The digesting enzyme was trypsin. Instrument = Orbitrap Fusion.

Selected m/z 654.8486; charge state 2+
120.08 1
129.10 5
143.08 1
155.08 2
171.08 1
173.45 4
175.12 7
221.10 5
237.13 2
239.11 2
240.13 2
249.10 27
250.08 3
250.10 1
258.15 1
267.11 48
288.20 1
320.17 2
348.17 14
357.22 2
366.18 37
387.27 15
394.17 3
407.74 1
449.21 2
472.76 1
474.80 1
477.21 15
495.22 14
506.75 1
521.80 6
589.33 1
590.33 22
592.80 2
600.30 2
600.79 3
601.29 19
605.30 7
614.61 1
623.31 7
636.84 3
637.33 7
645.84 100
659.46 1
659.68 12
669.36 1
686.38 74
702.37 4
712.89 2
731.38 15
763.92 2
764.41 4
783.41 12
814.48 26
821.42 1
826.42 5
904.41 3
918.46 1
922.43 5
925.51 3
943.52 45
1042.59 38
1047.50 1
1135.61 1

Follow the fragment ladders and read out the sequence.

The 2+ precursor ion, m/z 654.8486, has neutral mass 1307.683 Da.

Stepping through the y ions from the C-terminus, beginning from water plus a proton (19.018):
y1 175.12: +156.10 = R
y2 288.20: +113.08 = L/I
y3 387.27: +99.07 = V
y5 589.33: +202.06 = a mass that would fit A + M, or C + V, or D + S
y6 686.38: +97.05 = P
y7 814.48: +128.10 = K
y8 943.52: +129.04 = E
y9 1042.59: +99.07 = V
MH+ - last y ion: 266.10 = a mass that would fit E + H

b series (read from the N-terminus; start 1.007, a proton):
b2 267.11: +266.10 = a mass that would fit E + H
b3 366.18: +99.07 = V
b4 495.22: +129.04 = E
b5 623.31: +128.09 = K
b 922.43: +299.12 = unidentified residues
Subtracting water and the last b ion from MH+: 368.25 = unidentified residues

Together the steps give (266.10 Da)VEKP(202.06 Da)VLR, with each open stretch written as its mass. Read L as L or I.

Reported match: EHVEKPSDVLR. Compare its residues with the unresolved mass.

- EH: calculated 266.102, observed 266.10
- SD: calculated 202.059, observed 202.06
Its calculated mass is 1307.683 Da, and the precursor gives 1307.683.

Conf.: confident, 99%
Explained peaks: 175.12 y1, 237.13 int(HV), 239.11 a2, 240.13 int(EK-H2O), 249.10 b2-H2O, 258.15 int(EK), 267.11 b2, 288.20 y2, 348.17 b3-H2O, 357.22 int(VEK), 366.18 b3, 387.27 y3, 407.74 y7^2, 477.21 b4-H2O, 495.22 b4, 521.80 y9^2, 589.33 y5, 590.33 y10^2, 605.30 b5-H2O, 623.31 b5, 645.84 precursor-H2O^2, 669.36 y6-NH3, 686.38 y6, 814.48 y7, 904.41 b8-H2O, 922.43 b8, 925.51 y8-H2O, 943.52 y8, 1042.59 y9